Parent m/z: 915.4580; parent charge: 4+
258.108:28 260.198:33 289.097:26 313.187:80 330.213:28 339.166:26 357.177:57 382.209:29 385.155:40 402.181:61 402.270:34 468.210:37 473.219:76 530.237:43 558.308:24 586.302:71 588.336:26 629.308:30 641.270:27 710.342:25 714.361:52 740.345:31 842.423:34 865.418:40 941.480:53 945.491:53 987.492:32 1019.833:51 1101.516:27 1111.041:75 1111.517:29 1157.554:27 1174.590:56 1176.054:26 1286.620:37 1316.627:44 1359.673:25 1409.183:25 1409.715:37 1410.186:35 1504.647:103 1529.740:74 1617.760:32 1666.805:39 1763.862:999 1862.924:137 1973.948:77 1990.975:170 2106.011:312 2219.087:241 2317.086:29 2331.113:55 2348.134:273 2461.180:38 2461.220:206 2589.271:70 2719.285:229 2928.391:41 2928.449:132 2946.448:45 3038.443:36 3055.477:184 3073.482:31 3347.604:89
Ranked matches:
1. ALQC(+57.02)LQQVEQLELDQVPHSERPDEVEGEAAIK, probability 99%
Modified residues: carbamidomethylation on C4
Calculated monoisotopic mass: 3657.7945 Da
Mass error: +2.3 ppm
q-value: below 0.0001
Assignments: 258.108 is internal-EQ, 260.198 is y2, 289.097 is internal-QC(+57.02), 313.187 is b3, 339.166 is internal-QVE-H2O, 357.177 is internal-QVE, 402.181 is internal-LQC(+57.02), 402.270 is y4, 473.219 is b4, 530.237 is internal-QC(+57.02)LQ, 558.308 is a5, 586.302 is b5, 588.336 is y6, 714.361 is b6, 842.423 is b7, 941.480 is b8, 945.491 is y9, 987.492 is y18-NH3++, 1101.516 is y20-NH3++, 1157.554 is y11, 1174.590 is y21++, 1286.620 is y23-NH3++, 1359.673 is y24++, 1409.183 is y25++, 1529.740 is y14, 1666.805 is y15, 1763.862 is y16, 1862.924 is y17, 1973.948 is y18-NH3, 1990.975 is y18, 2106.011 is y19, 2219.087 is y20, 2331.113 is y21-NH3, 2348.134 is y21, 2461.220 is y22, 2589.271 is y23, 2928.449 is y26-NH3, 3055.477 is y27-H2O, 3073.482 is y27

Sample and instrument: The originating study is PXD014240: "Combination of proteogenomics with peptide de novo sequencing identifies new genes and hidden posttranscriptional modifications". Sample organism: Sordaria macrospora. Sample conditions: strain: R19027 (wild type); genotype: wild type; genome: PRJNA391581; material: mycelium; time: 7 days; medium: BMM liquid medium; method: trypsin digestion, pH 8. Enzyme used for proteolysis: trypsin.